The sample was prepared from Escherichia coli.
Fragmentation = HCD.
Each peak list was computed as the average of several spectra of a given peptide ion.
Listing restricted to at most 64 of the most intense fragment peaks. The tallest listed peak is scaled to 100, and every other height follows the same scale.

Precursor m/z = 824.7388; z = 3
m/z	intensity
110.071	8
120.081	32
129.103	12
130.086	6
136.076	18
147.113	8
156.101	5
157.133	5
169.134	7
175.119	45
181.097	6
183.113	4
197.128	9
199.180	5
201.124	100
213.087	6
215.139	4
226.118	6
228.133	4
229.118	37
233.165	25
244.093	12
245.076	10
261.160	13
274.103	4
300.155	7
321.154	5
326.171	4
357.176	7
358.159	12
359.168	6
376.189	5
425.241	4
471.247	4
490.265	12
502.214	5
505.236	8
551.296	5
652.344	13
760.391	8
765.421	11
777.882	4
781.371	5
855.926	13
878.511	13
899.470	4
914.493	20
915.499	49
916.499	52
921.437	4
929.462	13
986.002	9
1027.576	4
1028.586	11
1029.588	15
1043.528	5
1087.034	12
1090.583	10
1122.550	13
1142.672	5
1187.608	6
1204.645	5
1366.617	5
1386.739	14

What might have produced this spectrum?
DIASDLFGVVNDNPDIITNVYR + a sodium ion in place of a proton (+21.982 Da) (site open)
Match probability: 0.99
Other possibilities: n/a

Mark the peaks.
120.081 immonium F | 136.076 immonium Y | 175.119 y1 | 197.128 internal-IT-H2O | 201.124 a2 | 213.087 internal-PD | 215.139 internal-IT | 229.118 b2 | 233.165 internal-LF-CO | 261.160 internal-LF | 274.103 internal-ASD | 300.155 b3 | 321.154 y2-NH3 | 326.171 internal-PDI | 376.189 internal-DLF | 502.214 b5 | 551.296 y4 | 652.344 y5 | 765.421 y6 | 777.882 y13(2+) | 855.926 y15(2+) | 878.511 y7 | 929.462 y16(2+) | 986.002 y17(2+) | 1043.528 y18(2+) | 1087.034 y19(2+) | 1090.583 y9 | 1122.550 y20(2+) | 1187.608 y10-NH3 | 1204.645 y10

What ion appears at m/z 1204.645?
The ion y10 gives the peak at m/z 1204.645; it corresponds to the last 10 residues (NPDIITNVYR), charge 1+.

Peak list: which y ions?
y1, y4, y5, y6, y7, y9, y10, y13, y15, y16, y17, y18, y19 and y20.